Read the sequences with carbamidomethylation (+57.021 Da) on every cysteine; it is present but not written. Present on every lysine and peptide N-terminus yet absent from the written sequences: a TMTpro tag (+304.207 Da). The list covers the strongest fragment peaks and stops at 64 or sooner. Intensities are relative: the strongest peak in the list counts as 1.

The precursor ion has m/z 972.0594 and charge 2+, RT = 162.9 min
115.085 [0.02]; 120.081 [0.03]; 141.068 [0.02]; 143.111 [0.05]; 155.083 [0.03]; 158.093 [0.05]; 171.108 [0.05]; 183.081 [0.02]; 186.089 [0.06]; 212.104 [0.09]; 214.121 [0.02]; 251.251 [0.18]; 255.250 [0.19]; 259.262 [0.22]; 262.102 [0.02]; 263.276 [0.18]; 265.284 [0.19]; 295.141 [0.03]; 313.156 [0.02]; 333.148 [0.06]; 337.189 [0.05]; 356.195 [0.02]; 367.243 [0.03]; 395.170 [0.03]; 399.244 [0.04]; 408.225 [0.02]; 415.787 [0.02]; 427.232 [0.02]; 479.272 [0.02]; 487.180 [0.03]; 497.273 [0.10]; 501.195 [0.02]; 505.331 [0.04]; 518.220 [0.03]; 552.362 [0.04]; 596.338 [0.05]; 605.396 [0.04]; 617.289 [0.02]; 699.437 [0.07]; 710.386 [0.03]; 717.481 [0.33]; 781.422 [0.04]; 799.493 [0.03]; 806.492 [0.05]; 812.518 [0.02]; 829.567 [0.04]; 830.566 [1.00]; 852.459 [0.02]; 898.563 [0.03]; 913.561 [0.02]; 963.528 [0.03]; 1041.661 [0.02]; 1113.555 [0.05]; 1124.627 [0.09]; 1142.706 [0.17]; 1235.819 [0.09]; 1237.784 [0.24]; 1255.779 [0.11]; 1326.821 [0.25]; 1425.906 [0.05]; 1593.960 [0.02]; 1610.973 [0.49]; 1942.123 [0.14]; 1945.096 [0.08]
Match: SLLVIPNTLAVNAAQD [very strong]
Modified residues: only the fixed ones
Molecular formula: C80[13C]7H148N20[15N]2O27
Precursor mass error: -0.9 ppm
Bond coverage: 10 of 15
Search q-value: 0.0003
Protein match: T-complex protein 1 subunit alpha (TCP1, P18279)
Order not shown by the fragments: S1-L2, L3-V4, P6-N7, N12-A13, Q15-D16
Fragment annotation: y2 = 262.102, y5 = 518.220, y6 = 617.289, y11 = 1113.555, b2 = 505.331, b4 = 717.481, b5 = 830.566, b7 = 1041.661, b8 = 1142.706, b9 = 1255.779, b10 = 1326.821, b11 = 1425.906, b13 = 1610.973, y5-NH3 = 501.195, b9-H2O = 1237.784, b13-NH3 = 1593.960, internal-NA-CO = 158.093, internal-NA = 186.089, internal-PN = 212.104, internal-AVNA = 356.195, internal-PNTLA = 497.273, internal-PNTLAV = 596.338

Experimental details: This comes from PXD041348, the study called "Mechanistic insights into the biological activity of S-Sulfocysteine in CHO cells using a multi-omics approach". The sample analysed here came from Cricetulus griseus. Experimental condition: run type: fraction series; strain: CHO-K1 GS; material: cells; extract: tryptic peptides, high pH reversed-phase fraction; fraction: fraction 3. Protein cleavage by trypsin. The mass spectrometer used for acquisition was timsTOF Pro.